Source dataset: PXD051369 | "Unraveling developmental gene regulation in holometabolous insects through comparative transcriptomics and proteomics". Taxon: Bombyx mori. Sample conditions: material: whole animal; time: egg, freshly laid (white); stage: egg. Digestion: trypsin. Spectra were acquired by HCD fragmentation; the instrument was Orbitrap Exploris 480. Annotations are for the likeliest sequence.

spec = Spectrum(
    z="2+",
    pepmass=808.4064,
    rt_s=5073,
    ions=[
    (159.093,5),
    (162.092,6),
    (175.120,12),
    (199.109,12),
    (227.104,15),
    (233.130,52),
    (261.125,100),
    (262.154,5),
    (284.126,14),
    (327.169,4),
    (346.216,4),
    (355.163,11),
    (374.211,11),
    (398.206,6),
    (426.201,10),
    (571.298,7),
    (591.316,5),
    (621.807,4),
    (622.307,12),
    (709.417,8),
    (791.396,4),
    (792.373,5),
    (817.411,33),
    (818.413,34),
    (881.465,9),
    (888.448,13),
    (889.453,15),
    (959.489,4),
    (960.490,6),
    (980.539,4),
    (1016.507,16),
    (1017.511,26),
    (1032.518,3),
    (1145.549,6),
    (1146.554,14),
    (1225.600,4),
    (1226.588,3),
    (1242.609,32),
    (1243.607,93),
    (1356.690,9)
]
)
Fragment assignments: 175.120 = y1, 262.154 = y2, 591.316 = y5, 817.411 = y7, 888.448 = y8, 959.489 = y9, 1016.507 = y10, 1145.549 = y11, 1242.609 = y12, 621.807 = y12++, 261.125 = b2, 374.211 = b3, 162.092 = a1, 233.130 = a2, 346.216 = a3, 199.109 = int. PE-CO, 227.104 = int. PE, 284.126 = int. PEG, 355.163 = int. PEGA, 426.201 = int. PEGAA, 818.413 = y7 isotope, 889.453 = y8 isotope
Best hit: [Delta:H(2)C(2)]-YALPEGAAPETVESR
Probability: 0.85
Also possible: something unlisted (confidence 0.15)
Theoretical neutral mass: 1614.7890 Da
Backbone bonds with an ion: 10 of 14
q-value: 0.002
Stretches of unproven order: Y1-A2, P9-E10, T11-E13